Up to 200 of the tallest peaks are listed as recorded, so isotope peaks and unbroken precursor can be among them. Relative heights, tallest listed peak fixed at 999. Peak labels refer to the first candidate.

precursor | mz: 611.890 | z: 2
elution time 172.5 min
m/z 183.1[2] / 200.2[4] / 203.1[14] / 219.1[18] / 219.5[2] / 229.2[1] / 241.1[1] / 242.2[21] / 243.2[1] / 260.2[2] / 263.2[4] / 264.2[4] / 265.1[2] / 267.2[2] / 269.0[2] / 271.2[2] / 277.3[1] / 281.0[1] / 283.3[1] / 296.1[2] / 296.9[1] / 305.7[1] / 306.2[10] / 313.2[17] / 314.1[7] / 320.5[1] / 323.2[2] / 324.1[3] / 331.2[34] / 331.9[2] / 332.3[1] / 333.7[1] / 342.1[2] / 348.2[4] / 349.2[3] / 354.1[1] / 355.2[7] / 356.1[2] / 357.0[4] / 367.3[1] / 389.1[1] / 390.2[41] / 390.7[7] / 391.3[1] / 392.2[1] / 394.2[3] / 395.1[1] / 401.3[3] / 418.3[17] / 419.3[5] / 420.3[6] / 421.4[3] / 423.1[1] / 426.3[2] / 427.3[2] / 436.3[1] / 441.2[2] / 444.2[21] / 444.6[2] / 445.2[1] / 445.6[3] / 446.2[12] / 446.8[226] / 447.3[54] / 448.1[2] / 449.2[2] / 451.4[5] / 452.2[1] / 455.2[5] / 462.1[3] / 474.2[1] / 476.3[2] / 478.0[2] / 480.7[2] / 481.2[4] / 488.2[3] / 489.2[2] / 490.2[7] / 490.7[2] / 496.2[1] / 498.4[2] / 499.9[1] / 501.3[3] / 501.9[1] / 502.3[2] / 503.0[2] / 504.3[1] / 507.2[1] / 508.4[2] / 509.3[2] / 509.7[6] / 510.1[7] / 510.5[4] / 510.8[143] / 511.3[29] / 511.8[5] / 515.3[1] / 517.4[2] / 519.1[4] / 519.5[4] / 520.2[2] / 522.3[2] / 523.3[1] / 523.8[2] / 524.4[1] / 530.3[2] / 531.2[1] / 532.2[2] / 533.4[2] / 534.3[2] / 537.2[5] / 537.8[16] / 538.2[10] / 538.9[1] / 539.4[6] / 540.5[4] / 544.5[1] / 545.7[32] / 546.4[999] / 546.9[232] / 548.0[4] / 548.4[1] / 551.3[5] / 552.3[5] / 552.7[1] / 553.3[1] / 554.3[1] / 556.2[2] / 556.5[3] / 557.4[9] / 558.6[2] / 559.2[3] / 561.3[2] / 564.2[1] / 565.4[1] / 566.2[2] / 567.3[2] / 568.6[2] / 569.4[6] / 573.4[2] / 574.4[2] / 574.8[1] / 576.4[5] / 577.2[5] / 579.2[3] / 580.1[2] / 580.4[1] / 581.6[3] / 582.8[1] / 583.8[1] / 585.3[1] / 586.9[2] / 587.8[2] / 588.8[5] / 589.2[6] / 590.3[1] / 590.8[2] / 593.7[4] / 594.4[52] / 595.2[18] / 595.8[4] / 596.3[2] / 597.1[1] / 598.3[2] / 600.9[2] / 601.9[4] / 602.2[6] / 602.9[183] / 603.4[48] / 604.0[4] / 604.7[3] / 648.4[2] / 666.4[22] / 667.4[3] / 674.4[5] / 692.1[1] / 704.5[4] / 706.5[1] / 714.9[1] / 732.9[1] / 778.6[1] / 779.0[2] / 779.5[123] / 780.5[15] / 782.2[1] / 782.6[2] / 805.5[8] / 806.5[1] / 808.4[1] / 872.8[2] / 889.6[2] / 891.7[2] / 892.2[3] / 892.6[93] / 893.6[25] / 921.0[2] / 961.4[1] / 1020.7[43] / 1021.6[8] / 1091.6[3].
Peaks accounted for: 602.9: p-H2O++, 779.5: b4, 892.6: b5, 1020.7: b6, 390.2: a1, 331.2: y3, 893.6: b5 isotope, 666.4: b3, 444.2: y4, 780.5: b4 isotope, 1021.6: b6 isotope, 667.4: b3 isotope
Top candidate: [+304.2071]-ITFLLQAI
Estimated probability: 0.99
PTMs: a TMTpro tag on the N-terminus; Formula: C53[13C]7H100N10[15N]2O14; Monoisotopic mass: 1221.7658 Da; Explained intensity: 20%; Backbone bonds with an ion: 4 of 7; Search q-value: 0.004

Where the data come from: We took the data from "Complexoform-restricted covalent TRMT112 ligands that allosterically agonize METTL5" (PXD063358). Material from Homo sapiens was analysed. Experimental condition: strain: Ramos; material: cells; extract: streptavidin enrichment of probe-labelled proteins (protein-directed ABPP); method: TMT multiplex, MS3, Orbitrap; multiplexed conditions: DMSO or competitors FWG-1A, FWG-1B, FWG-2A, FWG-2B (50 µM, 3 h) followed by alkyne probes FWG-3A, FWG-3B, FWG-4A, FWG-4B (10 µM, 1 h); fraction: 01. Enzymatic digestion was performed using trypsin. Note that fragmentation was by CID. Fragment masses are of low resolution, good to about 0.5 m/z.